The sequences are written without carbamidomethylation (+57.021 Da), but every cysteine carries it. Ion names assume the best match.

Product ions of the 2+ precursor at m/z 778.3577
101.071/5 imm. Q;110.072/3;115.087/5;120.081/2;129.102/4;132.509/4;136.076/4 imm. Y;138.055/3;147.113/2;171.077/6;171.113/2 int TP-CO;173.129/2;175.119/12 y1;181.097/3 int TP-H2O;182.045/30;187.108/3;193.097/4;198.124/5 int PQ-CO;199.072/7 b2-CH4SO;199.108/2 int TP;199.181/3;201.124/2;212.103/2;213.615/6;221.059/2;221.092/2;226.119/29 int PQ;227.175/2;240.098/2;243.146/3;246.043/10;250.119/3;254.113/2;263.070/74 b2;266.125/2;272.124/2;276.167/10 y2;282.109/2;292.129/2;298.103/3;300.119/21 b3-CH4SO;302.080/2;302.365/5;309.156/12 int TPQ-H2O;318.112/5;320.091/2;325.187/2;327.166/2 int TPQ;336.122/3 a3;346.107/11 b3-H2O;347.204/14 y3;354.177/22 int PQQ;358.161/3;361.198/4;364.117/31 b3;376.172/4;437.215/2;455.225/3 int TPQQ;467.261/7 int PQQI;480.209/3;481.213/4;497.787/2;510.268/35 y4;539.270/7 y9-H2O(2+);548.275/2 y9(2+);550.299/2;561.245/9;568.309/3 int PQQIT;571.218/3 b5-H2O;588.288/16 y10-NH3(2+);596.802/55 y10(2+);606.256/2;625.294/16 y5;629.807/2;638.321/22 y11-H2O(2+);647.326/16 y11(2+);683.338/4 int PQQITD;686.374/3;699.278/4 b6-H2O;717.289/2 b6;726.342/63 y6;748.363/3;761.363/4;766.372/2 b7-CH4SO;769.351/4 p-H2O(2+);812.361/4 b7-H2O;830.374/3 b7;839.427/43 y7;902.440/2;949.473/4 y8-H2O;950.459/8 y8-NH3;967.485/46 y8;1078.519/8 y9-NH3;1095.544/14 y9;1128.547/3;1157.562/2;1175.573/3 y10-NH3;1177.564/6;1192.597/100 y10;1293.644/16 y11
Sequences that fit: {"DM[Oxidation]TPQQITDYATR": "99%"}
PTMs: oxidation on M2; Share of listed intensity explained: 80%; Cleavages seen: 11 of 12

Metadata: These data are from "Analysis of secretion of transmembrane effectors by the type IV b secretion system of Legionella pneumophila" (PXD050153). Sample species: Legionella pneumophila. Protein cleavage by trypsin. Precursors were fragmented using HCD; instrument: Q Exactive.